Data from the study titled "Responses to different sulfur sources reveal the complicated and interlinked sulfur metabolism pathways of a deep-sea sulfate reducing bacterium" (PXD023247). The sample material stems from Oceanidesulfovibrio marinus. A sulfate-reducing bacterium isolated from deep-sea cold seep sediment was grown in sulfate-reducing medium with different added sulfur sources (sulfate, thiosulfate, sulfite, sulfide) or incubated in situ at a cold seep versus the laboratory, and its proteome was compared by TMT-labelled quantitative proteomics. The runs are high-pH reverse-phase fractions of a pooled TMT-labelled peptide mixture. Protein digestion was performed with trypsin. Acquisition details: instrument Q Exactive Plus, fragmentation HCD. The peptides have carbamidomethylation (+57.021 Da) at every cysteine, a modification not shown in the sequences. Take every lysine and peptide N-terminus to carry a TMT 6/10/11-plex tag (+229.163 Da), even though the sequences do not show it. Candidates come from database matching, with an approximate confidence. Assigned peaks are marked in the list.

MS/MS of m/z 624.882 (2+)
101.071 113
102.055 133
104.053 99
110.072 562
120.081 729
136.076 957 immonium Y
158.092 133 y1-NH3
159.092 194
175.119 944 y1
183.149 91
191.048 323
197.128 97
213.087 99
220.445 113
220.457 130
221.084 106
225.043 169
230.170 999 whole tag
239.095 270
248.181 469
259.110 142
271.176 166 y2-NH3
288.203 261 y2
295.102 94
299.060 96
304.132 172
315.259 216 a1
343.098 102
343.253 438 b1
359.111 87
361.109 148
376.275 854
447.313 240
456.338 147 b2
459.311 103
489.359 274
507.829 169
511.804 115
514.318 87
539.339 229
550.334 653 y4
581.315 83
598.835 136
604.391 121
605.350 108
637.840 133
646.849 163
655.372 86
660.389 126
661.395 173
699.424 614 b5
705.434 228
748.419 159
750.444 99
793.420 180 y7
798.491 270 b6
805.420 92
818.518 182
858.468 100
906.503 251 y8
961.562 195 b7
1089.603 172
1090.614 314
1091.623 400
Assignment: LLAGDVYLR
Assignment confidence: 0.99
Explained intensity: 40%
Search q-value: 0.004
Residues the ladder does not order: A3-D5